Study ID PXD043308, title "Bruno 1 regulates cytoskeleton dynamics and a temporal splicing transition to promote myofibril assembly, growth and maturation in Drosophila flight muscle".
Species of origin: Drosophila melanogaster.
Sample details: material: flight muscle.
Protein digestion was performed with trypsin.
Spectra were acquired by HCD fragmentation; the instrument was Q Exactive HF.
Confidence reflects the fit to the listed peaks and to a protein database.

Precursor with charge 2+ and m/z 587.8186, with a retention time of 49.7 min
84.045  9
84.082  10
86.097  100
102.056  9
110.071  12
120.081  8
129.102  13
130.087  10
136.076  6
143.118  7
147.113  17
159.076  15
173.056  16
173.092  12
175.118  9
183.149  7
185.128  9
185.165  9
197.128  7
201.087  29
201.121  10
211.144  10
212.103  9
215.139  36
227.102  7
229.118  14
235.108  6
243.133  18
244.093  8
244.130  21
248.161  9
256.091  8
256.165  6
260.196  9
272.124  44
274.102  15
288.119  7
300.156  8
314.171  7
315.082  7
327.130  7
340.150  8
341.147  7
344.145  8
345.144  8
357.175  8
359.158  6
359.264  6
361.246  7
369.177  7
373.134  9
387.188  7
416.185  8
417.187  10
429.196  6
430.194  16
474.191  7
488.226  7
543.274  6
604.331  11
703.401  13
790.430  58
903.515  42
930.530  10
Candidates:
- DGVISVNEITK: secure, 99%
Molecular formula: C50H87N13O19
Calculated monoisotopic mass: 1173.6241 Da
Bond coverage: 8 of 10
Organism: Drosophila melanogaster
Residues the ladder does not order: D1-G2, N7-E8
Peak assignments: 147.113: y1; 248.161: y2; 361.246: y3; 604.331: y5; 703.401: y6; 790.430: y7; 903.515: y8; 173.056: b2; 272.124: b3; 129.102: y1-H2O; 130.087: y1-NH3; 244.130: a3; 197.128: internal-IT-H2O; 215.139: internal-IT; 243.133: internal-EI; 244.093: internal-NE; 357.175: internal-NEI; 430.194: internal-SVNE; 84.045: immonium E-H2O; 84.082: immonium K-NH3; 86.097: immonium L/I; 102.056: immonium E